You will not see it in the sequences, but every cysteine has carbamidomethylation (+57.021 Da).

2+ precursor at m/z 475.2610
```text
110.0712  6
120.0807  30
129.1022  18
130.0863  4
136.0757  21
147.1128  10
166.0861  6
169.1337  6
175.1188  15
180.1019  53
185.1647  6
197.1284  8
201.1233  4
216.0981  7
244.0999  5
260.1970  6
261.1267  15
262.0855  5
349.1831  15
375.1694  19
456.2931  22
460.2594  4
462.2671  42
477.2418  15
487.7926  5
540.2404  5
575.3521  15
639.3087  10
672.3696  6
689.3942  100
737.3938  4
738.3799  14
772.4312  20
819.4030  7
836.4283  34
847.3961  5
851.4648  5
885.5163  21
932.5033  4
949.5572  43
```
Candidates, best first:
* IM[+15.9949]NILSSR	0.99
Calculated mass: 948.5063 Da; Mass error: +1.3 ppm; Residues the ladder does not order: none
Peak labels: 175.1188 y(1), 197.1284 b(2)-CH4SO, 201.1233 internal LS, 261.1267 b(2), 262.0855 internal M[+15.9949]N, 349.1831 y(3), 375.1694 b(3), 462.2671 y(4), 575.3521 y(5), 672.3696 y(6)-NH3, 689.3942 y(6), 772.4312 y(7)-CH4SO, 819.4030 y(7)-NH3, 836.4283 y(7)

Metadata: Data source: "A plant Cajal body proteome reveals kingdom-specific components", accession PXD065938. Sample source (organism): Nicotiana benthamiana. Conditions of this sample: material: leaf nuclear fractions and isolated Cajal bodies; extract: fluorescence-activated sorted nuclei and particles, crosslink reversed; method: label-free, Orbitrap Exploris 480, top20 HCD; pooled peak list. Proteolytic enzyme: trypsin. Charge deconvolution was applied to those fragments whose charge was readable.